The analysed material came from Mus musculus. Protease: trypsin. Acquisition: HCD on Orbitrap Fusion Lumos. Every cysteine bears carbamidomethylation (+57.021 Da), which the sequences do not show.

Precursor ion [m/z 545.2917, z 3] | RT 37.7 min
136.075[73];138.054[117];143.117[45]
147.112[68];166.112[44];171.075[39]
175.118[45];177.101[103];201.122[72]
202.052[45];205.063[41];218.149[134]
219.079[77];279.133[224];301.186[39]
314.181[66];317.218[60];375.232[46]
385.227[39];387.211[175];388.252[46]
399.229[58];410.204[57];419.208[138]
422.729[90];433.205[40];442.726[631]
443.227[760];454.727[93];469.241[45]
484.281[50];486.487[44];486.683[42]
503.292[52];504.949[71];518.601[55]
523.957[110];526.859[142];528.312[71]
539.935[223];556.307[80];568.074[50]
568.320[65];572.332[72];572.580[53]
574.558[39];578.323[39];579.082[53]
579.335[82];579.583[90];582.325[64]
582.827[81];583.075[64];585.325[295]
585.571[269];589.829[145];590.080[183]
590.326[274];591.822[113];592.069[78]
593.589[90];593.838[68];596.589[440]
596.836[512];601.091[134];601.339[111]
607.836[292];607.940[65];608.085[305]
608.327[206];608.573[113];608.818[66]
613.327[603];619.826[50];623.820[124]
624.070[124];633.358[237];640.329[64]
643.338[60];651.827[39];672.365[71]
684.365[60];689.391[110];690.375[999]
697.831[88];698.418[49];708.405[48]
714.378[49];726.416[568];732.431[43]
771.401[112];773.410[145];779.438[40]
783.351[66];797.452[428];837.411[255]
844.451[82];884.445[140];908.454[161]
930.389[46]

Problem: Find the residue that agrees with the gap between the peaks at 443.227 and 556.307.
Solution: With a residue mass of 113.084, leucine or isoleucine (L/I) matches the gap of 113.080.

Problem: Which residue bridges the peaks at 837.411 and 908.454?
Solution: Measured gap 71.043 versus residue mass 71.037: a match to alanine (A).

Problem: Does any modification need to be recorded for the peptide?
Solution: Yes, a diglycine remnant of ubiquitin on K1 and oxidation on M8.

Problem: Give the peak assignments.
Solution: y1 at 147.112; y2 at 218.149; y3 at 317.218; y4 at 388.252; y7 at 633.358; y8 at 690.375; y9 at 837.411; y9++ at 419.208; y10 at 908.454; y10++ at 454.727; b2 at 314.181; b3 at 443.227; b4 at 556.307; b5 at 613.327; b6 at 726.416; b7 at 797.452; b7++ at 399.229; b12++ at 623.820; y2-NH3 at 201.122; y6-H2O at 528.312; y8-H2O at 672.365; y9-CH4SO at 773.410; y9-CH4SO++ at 387.211; y9-H2O++ at 410.204; y10-CH4SO at 844.451; y10-CH4SO++ at 422.729; b6-H2O at 708.405; b7-H2O at 779.438; a6 at 698.418; prec-CH4SO+++ at 523.957

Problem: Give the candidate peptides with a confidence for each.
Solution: K[GG]AEIGIAM[Oxidation]GSGTAVAK
Certainty: very strong
Also possible: n/a

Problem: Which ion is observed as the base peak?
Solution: The ion at m/z 690.375 is y8, corresponding to the last 8 residues (GSGTAVAK), charge 1+.

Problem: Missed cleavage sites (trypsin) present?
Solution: No.